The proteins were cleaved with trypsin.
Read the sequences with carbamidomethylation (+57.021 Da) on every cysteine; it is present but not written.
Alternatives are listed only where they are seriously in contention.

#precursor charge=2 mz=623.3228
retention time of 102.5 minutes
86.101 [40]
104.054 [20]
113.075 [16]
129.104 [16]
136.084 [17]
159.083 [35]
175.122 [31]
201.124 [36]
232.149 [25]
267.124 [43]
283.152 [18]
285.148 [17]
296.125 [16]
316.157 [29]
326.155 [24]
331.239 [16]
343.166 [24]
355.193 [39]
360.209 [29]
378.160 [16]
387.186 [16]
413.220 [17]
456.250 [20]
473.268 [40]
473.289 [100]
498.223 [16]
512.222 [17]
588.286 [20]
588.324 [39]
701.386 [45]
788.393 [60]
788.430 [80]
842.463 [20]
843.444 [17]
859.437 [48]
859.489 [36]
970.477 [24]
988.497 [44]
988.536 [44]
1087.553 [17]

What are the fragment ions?
473.289	y4
701.386	y6
788.430	y7
988.497	y9
1087.553	y10
387.186	b4
343.166	y3-NH3
456.250	y4-NH3
970.477	y9-H2O

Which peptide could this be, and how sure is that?
TGVEASLDIQGR
Match probability: 99%

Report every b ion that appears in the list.
b4.

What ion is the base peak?
m/z 473.289 represents y4, namely the last 4 residues (IQGR), charge 1+.

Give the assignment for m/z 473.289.
mz=473.289; ion=y4; description=the last 4 residues (IQGR), charge 1+

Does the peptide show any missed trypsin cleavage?
No, none.